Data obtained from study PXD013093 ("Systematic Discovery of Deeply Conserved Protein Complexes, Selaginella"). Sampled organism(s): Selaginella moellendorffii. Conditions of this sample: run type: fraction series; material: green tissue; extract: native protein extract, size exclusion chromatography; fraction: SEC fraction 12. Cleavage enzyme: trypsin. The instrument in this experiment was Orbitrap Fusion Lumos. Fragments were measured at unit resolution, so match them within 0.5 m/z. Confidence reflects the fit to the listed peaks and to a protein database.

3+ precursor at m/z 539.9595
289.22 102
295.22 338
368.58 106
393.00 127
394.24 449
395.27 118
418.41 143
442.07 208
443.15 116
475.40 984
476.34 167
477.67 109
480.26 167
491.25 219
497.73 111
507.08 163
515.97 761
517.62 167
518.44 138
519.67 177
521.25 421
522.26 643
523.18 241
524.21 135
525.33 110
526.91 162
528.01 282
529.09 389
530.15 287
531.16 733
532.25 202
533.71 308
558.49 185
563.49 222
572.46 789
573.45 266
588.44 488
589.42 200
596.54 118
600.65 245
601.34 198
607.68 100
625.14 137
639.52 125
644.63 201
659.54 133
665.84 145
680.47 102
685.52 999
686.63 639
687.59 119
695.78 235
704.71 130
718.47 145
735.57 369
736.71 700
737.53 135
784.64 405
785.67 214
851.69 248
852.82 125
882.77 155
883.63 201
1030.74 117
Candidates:
* EHQIVEFFLGSALK	near certain
Mods: none
Chemical formula: C76H116N18O21
Backbone bonds with an ion: 7 of 13
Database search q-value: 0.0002
Measured neutral mass: 1616.857 Da
Annotation:
y7 2+: 368.58
y4: 418.41
y8 2+: 442.07
y5: 475.40
y5 iso1: 476.34
b8 2+: 515.97
b9 2+: 572.46
y6: 588.44
b11 2+: 644.63
b6-H2O or y7-NH3: 718.47
y7: 735.57
b13 2+: 736.71
y8: 882.77
b7: 883.63
b8: 1030.74